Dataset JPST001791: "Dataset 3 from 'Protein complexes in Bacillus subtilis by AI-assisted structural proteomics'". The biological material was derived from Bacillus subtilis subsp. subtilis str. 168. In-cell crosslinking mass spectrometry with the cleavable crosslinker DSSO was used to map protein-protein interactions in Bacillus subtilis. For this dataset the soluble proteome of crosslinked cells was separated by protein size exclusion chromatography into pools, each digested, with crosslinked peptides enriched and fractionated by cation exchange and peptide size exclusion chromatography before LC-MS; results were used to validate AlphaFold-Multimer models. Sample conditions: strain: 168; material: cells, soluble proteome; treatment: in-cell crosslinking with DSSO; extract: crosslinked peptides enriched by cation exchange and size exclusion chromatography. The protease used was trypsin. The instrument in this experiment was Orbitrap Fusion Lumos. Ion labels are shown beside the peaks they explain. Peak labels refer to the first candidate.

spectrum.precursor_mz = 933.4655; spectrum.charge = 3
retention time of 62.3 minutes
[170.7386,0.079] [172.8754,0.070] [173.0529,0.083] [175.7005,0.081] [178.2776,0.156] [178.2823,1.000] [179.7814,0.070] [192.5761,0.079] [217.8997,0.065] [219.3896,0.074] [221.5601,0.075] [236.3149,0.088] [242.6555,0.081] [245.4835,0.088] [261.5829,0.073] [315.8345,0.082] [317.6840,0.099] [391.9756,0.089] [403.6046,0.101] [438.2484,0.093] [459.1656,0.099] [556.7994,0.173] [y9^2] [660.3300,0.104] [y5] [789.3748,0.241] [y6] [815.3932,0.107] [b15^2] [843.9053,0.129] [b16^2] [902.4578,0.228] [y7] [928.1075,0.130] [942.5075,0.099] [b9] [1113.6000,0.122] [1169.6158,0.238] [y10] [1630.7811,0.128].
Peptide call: LIGATSHYVTNDLDEGPIIEQDIER
Estimated probability: 0.90
Modified residues: none
Formula: C121H192N32O44
Share of listed intensity explained: 30%
Bonds covered: 6 of 24
Protein: Formyltetrahydrofolate deformylase (purU, O34990)
Organism: Bacillus subtilis
Observed mass: 2797.375 Da